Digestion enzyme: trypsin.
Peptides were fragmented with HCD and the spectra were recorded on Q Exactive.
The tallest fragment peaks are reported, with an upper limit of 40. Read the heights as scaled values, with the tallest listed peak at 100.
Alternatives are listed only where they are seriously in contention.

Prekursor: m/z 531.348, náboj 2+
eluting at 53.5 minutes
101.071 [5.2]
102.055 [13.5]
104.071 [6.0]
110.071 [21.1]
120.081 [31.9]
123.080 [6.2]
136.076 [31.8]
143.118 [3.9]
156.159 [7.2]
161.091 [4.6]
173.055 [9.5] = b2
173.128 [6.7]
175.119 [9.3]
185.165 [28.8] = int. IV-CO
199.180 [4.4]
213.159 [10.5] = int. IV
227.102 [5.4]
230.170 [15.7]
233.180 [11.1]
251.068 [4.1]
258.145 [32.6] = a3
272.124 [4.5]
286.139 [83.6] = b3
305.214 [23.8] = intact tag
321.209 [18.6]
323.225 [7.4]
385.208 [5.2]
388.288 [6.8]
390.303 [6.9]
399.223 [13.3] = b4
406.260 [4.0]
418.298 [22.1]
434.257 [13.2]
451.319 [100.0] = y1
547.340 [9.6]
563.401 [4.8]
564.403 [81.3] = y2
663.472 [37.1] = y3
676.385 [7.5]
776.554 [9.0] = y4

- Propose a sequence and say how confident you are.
  DGIIVLK(tmtpro) (prob. 98%)

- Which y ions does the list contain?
  y1, y2, y3 and y4.